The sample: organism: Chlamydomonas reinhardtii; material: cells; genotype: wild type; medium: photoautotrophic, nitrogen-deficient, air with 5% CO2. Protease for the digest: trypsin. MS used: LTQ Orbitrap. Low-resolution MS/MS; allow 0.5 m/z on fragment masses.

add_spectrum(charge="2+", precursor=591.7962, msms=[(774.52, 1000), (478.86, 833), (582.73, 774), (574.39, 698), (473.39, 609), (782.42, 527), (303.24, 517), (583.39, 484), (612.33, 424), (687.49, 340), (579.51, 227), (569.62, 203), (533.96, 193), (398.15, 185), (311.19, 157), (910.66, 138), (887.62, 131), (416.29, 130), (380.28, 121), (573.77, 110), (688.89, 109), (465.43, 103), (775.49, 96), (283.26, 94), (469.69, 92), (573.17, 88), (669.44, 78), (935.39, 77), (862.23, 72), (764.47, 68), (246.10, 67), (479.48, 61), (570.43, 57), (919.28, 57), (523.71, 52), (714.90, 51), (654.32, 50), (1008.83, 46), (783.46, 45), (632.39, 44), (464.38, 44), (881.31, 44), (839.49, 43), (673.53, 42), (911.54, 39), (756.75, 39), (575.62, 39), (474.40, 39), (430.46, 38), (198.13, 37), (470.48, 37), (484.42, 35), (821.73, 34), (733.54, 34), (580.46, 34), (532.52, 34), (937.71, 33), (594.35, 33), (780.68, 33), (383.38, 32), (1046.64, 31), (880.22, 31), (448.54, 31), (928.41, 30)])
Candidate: AGS[Phospho]ISLTGIGAR
Match confidence: 0.98
Molecular formula: C46H84N15O19P
Mass error: -2.3 ppm
Explained intensity: 68%
Bonds covered: 8 of 11
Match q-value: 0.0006
Ions assigned: y8 at 774.52 | y10-H3PO4^2 at 478.86 | prec-H2O^2 at 582.73 | y6 at 574.39 | y5 at 473.39 | b9-H3PO4 at 782.42 | y3 at 303.24 | b7-H3PO4 at 612.33 | y7 at 687.49 | b5-H3PO4 at 398.15 | b4-H3PO4 at 311.19 | b11-H3PO4 at 910.66 | y9 at 887.62 | y4 at 416.29 | y8+i at 775.49 | y2 at 246.10 | b9-H3PO4+i at 783.46 | b10-H3PO4 at 839.49 | b11-H3PO4+i at 911.54 | y5+i at 474.40 | b3-H3PO4 at 198.13